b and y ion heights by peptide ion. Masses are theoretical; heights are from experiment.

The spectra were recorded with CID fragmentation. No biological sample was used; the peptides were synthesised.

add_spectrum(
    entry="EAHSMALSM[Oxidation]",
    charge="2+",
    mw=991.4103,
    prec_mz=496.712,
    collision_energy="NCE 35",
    mz=np.array([166.053, 253.085, 338.146, 366.169, 396.673, 414.189, 425.178, 432.191, 437.206, 556.218, 568.247, 627.255, 655.279, 740.340, 792.338, 827.372]),
    intensity=np.array([31, 98, 3, 23, 2, 2, 2, 1, 9, 7, 1, 25, 2, 100, 3, 49]),
    assignment=["y1", "y2", "b3", "y3", "y7^2", "b8^2", "b4", "y8^2", "y4", "b5", "y5", "b6", "y6", "b7", "y7", "b8"]
)

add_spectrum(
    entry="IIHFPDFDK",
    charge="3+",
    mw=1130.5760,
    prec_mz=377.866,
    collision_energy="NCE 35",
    mz=np.array([147.113, 227.175, 256.155, 262.140, 311.148, 362.195, 364.234, 384.682, 409.208, 453.211, 493.243, 509.753, 511.303, 524.235, 621.288, 723.382, 768.356]),
    intensity=np.array([2, 2, 3, 1, 17, 14, 13, 3, 10, 20, 4, 100, 7, 5, 10, 1, 7]),
    assignment=["y1", "b2", "b4^2", "y2", "y5^2", "b6^2", "b3", "y6^2", "y3", "y7^2", "b8^2", "y8^2", "b4", "y4", "y5", "b6", "y6"]
)

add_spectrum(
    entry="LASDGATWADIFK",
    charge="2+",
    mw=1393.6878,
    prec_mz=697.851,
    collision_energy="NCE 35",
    mz=np.array([272.160, 294.181, 387.187, 407.265, 444.209, 515.246, 522.292, 593.329, 605.791, 616.294, 641.309, 779.409, 802.373, 873.410, 880.456, 951.493, 988.437, 1008.515, 1101.521, 1123.542, 1210.574, 1248.589, 1281.611]),
    intensity=np.array([5, 16, 15, 10, 3, 18, 35, 42, 50, 13, 10, 66, 11, 10, 100, 26, 13, 55, 18, 24, 69, 10, 5]),
    assignment=["b3", "y2", "b4", "y3", "b5", "b6", "y4", "y5", "y11^2", "b7", "y12^2", "y6", "b8", "b9", "y7", "y8", "b10", "y9", "b11", "y10", "y11", "b12", "y12"]
)

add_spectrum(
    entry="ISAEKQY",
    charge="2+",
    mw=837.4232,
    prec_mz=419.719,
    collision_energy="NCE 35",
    mz=np.array([182.081, 201.123, 310.140, 319.661, 329.182, 363.177, 401.203, 438.235, 529.298, 567.277, 638.314, 657.357, 725.346]),
    intensity=np.array([16, 42, 3, 5, 3, 3, 7, 7, 4, 13, 100, 23, 46]),
    assignment=["y1", "b2", "y2", "y5^2", "b6^2", "y6^2", "b4", "y3", "b5", "y4", "y5", "b6", "y6"]
)

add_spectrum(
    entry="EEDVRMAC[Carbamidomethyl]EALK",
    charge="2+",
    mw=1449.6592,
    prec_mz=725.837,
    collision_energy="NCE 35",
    mz=np.array([260.197, 331.234, 460.277, 489.747, 539.281, 560.724, 596.242, 596.794, 620.307, 629.289, 652.784, 661.316, 691.344, 760.329, 822.385, 831.367, 978.486, 991.397, 1077.554, 1120.440, 1191.477, 1192.581, 1304.561]),
    intensity=np.array([3, 6, 2, 2, 100, 4, 3, 19, 4, 3, 3, 15, 3, 1, 6, 5, 2, 3, 2, 11, 17, 12, 23]),
    assignment=["y2", "y3", "y4", "y8^2", "y9^2", "b9^2", "b10^2", "y10^2", "y5", "b5", "b11^2", "y11^2", "y6", "b6", "y7", "b7", "y8", "b8", "y9", "b9", "b10", "y10", "b11"]
)

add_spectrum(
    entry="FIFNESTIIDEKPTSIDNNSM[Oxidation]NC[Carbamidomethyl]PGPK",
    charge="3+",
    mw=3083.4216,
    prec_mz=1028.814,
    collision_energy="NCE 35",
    mz=np.array([398.240, 408.228, 510.716, 522.271, 558.270, 567.737, 625.250, 651.314, 672.313, 681.792, 719.367, 725.308, 738.346, 767.893, 775.832, 818.417, 819.349, 824.359, 839.393, 861.933, 888.406, 906.381, 918.475, 952.477, 975.988, 1010.441, 1020.424, 1033.010, 1065.562, 1066.983, 1090.031, 1123.525, 1133.547, 1134.467, 1174.049, 1180.589, 1217.565, 1249.494, 1264.087, 1282.086, 1309.631, 1339.108, 1344.102, 1362.578, 1392.628, 1412.642, 1421.139, 1437.726, 1449.610, 1469.184, 1469.665, 1635.826, 1647.710, 1835.943, 1904.848]),
    intensity=np.array([8, 2, 2, 2, 5, 2, 5, 11, 7, 3, 2, 5, 5, 3, 2, 2, 6, 33, 5, 4, 26, 19, 15, 40, 12, 86, 10, 1, 10, 100, 7, 35, 3, 15, 38, 8, 74, 20, 3, 21, 6, 30, 5, 3, 1, 66, 5, 7, 3, 1, 4, 2, 5, 2, 1]),
    assignment=["y4", "b3", "y9^2", "b4", "y5", "y10^2", "y11^2", "b5", "y6", "y12^2", "b12^2", "y13^2", "b6", "b13^2", "y14^2", "b14^2", "y7", "y15^2", "b7", "b15^2", "y16^2", "y8", "b16^2", "b8", "b17^2", "y18^2", "y9", "b18^2", "b9", "y19^2", "b19^2", "y20^2", "b20^2", "y10", "y21^2", "b10", "y22^2", "y11", "b22^2", "y23^2", "b11", "y24^2", "b23^2", "y12", "b24^2", "y25^2", "b25^2", "b12", "y13", "y26^2", "b26^2", "b14", "y15", "b16", "y17"]
)

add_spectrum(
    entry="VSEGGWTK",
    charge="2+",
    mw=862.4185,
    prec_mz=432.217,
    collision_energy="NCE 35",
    mz=np.array([147.113, 187.108, 248.160, 316.150, 339.166, 373.172, 382.682, 491.261, 548.283, 616.273, 677.325, 717.320, 764.357]),
    intensity=np.array([2, 26, 3, 2, 2, 2, 4, 5, 33, 1, 100, 2, 43]),
    assignment=["y1", "b2", "y2", "b3", "y6^2", "b4", "y7^2", "y4", "y5", "b6", "y6", "b7", "y7"]
)

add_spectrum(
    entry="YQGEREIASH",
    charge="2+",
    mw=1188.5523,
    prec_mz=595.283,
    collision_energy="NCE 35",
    mz=np.array([243.109, 278.640, 292.129, 314.146, 349.151, 427.230, 449.723, 478.193, 513.752, 517.749, 556.273, 634.294, 712.374, 763.337, 841.416, 876.421, 898.438, 947.458, 1034.490]),
    intensity=np.array([28, 2, 17, 19, 4, 13, 11, 4, 13, 7, 7, 7, 13, 15, 4, 37, 57, 81, 100]),
    assignment=["y2", "y5^2", "b2", "y3", "b3", "y4", "y8^2", "b4", "y9^2", "b9^2", "y5", "b5", "y6", "b6", "y7", "b7", "y8", "b8", "b9"]
)

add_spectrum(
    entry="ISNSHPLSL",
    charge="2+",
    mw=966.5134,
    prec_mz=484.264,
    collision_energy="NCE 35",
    mz=np.array([201.123, 219.134, 283.668, 315.166, 375.201, 384.206, 402.198, 418.717, 427.722, 429.271, 539.257, 566.330, 636.310, 653.362, 749.394, 767.405, 836.426, 854.437]),
    intensity=np.array([11, 17, 1, 1, 4, 3, 2, 100, 25, 28, 24, 3, 4, 7, 28, 27, 33, 21]),
    assignment=["b2", "y2", "y5^2", "b3", "b7^2", "y7^2", "b4", "b8^2", "y8^2", "y4", "b5", "y5", "b6", "y6", "b7", "y7", "b8", "y8"]
)

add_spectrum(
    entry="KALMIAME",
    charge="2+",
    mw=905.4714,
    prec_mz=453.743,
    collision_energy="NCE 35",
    mz=np.array([148.060, 200.139, 279.101, 313.223, 314.696, 350.138, 380.216, 444.264, 463.222, 557.348, 594.263, 628.385, 707.347, 759.426, 778.384]),
    intensity=np.array([18, 3, 22, 6, 2, 42, 7, 100, 11, 62, 6, 34, 3, 52, 3]),
    assignment=["y1", "b2", "y2", "b3", "b6^2", "y3", "b7^2", "b4", "y4", "b5", "y5", "b6", "y6", "b7", "y7"]
)

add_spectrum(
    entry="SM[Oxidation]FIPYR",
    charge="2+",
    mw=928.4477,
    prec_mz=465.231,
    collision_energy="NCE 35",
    mz=np.array([175.119, 235.075, 338.182, 348.197, 382.143, 421.715, 435.235, 495.227, 548.319, 592.280, 695.388, 755.343]),
    intensity=np.array([2, 35, 3, 2, 40, 5, 100, 38, 26, 1, 98, 3]),
    assignment=["y1", "b2", "y2", "y5^2", "b3", "y6^2", "y3", "b4", "y4", "b5", "y5", "b6"]
)

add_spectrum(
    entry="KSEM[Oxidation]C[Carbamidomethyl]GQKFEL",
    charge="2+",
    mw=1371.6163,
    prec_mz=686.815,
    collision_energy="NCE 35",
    mz=np.array([216.134, 345.177, 408.213, 483.213, 492.212, 536.308, 556.747, 621.268, 622.768, 652.243, 664.366, 709.264, 721.388, 837.323, 881.419, 965.418, 1028.454, 1112.486, 1157.497, 1244.529]),
    intensity=np.array([1, 3, 6, 2, 3, 13, 60, 100, 4, 4, 3, 4, 4, 30, 5, 37, 7, 5, 4, 14]),
    assignment=["b2", "b3", "y3", "b8^2", "b4", "y4", "b9^2", "b10^2", "y10^2", "b5", "y5", "b6", "y6", "b7", "y7", "b8", "y8", "b9", "y9", "y10"]
)